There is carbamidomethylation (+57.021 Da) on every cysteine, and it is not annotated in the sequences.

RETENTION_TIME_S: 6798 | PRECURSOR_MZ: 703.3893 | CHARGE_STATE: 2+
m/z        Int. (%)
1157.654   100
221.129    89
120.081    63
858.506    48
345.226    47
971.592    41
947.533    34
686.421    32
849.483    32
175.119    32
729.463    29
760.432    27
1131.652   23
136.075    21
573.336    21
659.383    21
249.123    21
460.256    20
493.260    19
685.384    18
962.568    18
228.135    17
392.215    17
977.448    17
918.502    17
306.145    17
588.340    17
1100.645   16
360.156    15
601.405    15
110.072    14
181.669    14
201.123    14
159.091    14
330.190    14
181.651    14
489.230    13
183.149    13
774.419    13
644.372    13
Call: TFGELEQLLLSR
Match confidence: very strong
Modifications: none
Elemental formula: C63H104N16O20
Backbone bonds with an ion: 7 of 11
Source protein: ESX-3 secretion system protein EccC3 (eccC3, P9WNA9)
Residues: 891-902
Species: Mycobacterium tuberculosis
Precursor neutral mass: 1404.764 Da
Stretches of unproven order: T1-F2, L8-S11
Peaks accounted for: 120.081 immonium F | 175.119 y1+ | 201.123 int(LS) | 221.129 a2+ | 249.123 b2+ | 306.145 b3+ | 601.405 y5+ | 729.463 y6+ | 858.506 y7+ | 971.592 y8+ | 1100.645 y9+ | 1157.654 y10+
Probable second peptide in the scan: VQFQSGGANSPALYLLDGLR/3 at m/z 702.70, with 228.135 b2+ | 345.226 y3+ | 573.336 y5+ | 686.421 y6+ | 849.483 y7+ | 962.568 y8+

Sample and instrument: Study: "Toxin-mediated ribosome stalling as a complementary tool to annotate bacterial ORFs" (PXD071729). This one is from Mycobacterium tuberculosis H37Rv. Protein cleavage by trypsin. Instrument: Orbitrap Eclipse.